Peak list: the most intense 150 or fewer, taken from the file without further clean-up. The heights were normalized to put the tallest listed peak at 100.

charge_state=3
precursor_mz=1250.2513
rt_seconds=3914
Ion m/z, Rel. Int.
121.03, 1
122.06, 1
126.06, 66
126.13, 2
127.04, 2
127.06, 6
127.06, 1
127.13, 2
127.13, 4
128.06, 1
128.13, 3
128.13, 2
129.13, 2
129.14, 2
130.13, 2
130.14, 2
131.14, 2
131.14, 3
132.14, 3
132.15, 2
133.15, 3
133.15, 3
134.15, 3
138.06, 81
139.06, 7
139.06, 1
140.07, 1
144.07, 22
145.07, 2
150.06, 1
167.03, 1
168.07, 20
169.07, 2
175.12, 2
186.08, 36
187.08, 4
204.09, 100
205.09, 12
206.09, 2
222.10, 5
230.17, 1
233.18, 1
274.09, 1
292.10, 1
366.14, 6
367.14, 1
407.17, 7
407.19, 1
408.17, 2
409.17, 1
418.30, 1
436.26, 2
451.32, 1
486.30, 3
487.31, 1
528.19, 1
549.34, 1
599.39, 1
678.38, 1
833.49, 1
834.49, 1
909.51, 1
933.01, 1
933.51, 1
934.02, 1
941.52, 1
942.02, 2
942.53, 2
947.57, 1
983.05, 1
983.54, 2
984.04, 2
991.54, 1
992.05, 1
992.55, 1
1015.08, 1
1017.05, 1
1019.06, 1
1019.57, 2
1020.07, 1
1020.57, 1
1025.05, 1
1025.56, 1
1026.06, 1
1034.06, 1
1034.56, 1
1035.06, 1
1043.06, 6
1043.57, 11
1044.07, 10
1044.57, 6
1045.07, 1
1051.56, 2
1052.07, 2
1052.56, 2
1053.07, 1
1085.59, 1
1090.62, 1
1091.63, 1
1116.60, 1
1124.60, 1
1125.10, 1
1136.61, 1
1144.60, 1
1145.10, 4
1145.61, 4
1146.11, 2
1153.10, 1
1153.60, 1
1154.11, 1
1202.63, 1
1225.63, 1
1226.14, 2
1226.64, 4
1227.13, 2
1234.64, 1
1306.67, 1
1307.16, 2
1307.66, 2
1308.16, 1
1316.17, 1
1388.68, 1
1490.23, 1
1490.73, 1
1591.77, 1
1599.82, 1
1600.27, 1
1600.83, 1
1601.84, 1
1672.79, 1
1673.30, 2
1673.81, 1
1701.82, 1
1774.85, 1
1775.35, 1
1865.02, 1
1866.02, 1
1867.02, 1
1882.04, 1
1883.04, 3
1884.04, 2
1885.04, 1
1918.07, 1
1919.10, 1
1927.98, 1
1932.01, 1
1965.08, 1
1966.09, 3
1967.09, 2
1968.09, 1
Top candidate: [TMTpro]-MIEN[Glycan:HexNAc6Hex4]GSLSFLPTLR
Est. probability: 90%
Molecular formula: C150[13C]7H259N25[15N]2O74S; Share of listed intensity explained: 66%; Bond coverage: 3 of 13; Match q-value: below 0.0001; From protein: Biglycan (BGN, P21810); Residues: 267-280; Organism: Homo sapiens; Observed mass: 3747.732 Da
Interpreted peaks: tag reporter 126.13; tag reporter 127.13; tag reporter 127.13; tag reporter 128.13; tag reporter 128.13; tag reporter 129.13; tag reporter 129.14; tag reporter 130.13; tag reporter 130.14; tag reporter 131.14; tag reporter 131.14; tag reporter 132.14; tag reporter 132.15; tag reporter 133.15; tag reporter 133.15; tag reporter 134.15; oxonium HexNAc fragment 138.06; oxonium HexNAc fragment+i 139.06; oxonium HexNAc fragment 144.07; oxonium HexNAc fragment+i 145.07; oxonium HexNAc-2H2O 168.07; oxonium HexNAc-2H2O+i 169.07; y1 175.12; oxonium HexNAc-H2O 186.08; oxonium HexNAc-H2O+i 187.08; oxonium HexNAc 204.09; oxonium HexNAc+i 205.09; oxonium HexNAc+2i 206.09; oxonium HexHexNAc 366.14; oxonium HexHexNAc+i 367.14; b1 436.26; y4 486.30; y4+i 487.31; Y1²⁺ 1043.06; Y1²⁺+i 1043.57; Y1²⁺+2i 1044.07; Y1²⁺+3i 1044.57; Y2²⁺ 1144.60; Y0 1882.04; Y0+i 1883.04; Y0+2i 1884.04; Y0+3i 1885.04

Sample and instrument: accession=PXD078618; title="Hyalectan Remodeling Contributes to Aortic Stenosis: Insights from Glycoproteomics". organism=Homo sapiens. Proteins were subjected to digestion with trypsin. The measurements used Orbitrap Ascend as the mass spectrometer and HCD for fragmentation.